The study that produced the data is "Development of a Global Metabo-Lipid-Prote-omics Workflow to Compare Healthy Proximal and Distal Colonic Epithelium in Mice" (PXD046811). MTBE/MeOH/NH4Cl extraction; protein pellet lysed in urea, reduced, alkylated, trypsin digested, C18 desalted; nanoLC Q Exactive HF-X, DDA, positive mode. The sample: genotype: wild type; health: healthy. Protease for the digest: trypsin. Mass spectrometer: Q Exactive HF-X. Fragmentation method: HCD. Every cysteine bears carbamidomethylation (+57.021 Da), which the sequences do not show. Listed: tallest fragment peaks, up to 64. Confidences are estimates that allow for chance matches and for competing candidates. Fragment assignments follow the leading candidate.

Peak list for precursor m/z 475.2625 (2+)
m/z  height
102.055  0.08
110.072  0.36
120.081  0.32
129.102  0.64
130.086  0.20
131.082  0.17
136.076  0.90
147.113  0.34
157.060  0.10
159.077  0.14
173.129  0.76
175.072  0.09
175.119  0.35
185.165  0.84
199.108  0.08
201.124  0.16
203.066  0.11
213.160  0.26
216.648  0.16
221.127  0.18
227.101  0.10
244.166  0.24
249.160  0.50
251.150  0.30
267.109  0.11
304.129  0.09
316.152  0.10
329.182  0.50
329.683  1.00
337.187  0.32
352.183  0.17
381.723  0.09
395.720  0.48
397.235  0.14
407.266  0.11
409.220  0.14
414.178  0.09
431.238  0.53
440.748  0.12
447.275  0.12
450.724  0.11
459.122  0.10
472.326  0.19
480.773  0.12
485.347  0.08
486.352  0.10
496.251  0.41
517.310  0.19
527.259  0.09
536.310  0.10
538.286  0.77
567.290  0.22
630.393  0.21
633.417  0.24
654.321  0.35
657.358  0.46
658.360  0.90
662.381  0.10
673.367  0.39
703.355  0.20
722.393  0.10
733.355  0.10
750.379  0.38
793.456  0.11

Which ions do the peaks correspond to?
immonium E 102.055 | immonium H 110.072 | immonium F 120.081 | y1-H2O 129.102 | y1-NH3 130.086 | immonium Y 136.076 | y1 147.113 | a2 249.160 | y5^2 337.187 | y3 407.266 | internal HEF 414.178 | internal IHEF 527.259 | y4 536.310 | y5 673.367

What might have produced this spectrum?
{"YIHEFLK": 0.99}
Probably mixed in: RPLHSAQAVDVASASSFR (4+, m/z 475.50): y1 175.119 | y3 409.220 | y4 496.251 | y5 567.290 | y6 654.321